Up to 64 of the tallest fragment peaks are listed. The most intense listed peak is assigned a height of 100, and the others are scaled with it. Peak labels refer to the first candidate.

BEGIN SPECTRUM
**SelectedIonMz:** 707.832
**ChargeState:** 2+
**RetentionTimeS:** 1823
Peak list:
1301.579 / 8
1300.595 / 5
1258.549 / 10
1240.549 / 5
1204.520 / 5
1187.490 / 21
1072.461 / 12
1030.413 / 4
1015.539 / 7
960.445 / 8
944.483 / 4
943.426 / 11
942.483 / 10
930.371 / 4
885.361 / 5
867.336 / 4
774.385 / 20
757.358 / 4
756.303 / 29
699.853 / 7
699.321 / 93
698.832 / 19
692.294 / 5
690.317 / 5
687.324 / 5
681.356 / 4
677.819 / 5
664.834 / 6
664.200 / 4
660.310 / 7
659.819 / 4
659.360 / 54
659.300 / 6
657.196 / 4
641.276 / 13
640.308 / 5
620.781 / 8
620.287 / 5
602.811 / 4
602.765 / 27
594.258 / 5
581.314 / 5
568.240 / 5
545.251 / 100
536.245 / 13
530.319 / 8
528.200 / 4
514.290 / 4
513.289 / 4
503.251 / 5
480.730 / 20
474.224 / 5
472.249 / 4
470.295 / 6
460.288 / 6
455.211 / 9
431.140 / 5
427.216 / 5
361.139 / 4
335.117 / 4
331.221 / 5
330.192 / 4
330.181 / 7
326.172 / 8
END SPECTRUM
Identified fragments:
| m/z | ion |
|---|---|
| 331.221 | y2 |
| 530.319 | y4 |
| 659.360 | y5 |
| 774.385 | y6 |
| 960.445 | y8 |
| 480.730 | y8(2+) |
| 545.251 | y9(2+) |
| 1204.520 | y10 |
| 602.765 | y10(2+) |
| 659.300 | y11(2+) |
| 326.172 | b3 |
| 455.211 | b4 |
| 641.276 | b6 |
| 756.303 | b7 |
| 885.361 | b8 |
| 1240.549 | b11 |
| 620.781 | b11(2+) |
| 513.289 | y4-NH3 |
| 757.358 | y6-NH3 |
| 943.426 | y8-NH3 |
| 1072.461 | y9-NH3 |
| 536.245 | y9-H2O(2+) |
| 1187.490 | y10-NH3 |
| 594.258 | y10-NH3(2+) |
| 1300.595 | y11-NH3 |
| 867.336 | b8-H2O |
| 698.832 | precursor-H2O(2+) |
| 699.321 | precursor-NH3(2+) |
| 431.140 | internal DEGE |
Plausible peptides: {"PLDEGEDEAQRR": "near certain"}
Modified residues: none | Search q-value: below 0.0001 | Organism: Homo sapiens | Termini: one end was not made by the enzyme | Order not fixed by the main ion series: G5-E6, A9-Q10

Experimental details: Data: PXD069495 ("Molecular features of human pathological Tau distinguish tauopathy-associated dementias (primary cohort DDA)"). Source species: Homo sapiens. Recorded for this sample: material: cerebral cortex; clinical group: Alzheimer disease; extract: sarkosyl-insoluble fraction. Proteolytic enzyme: trypsin. Tandem mass spectra were obtained on timsTOF Pro.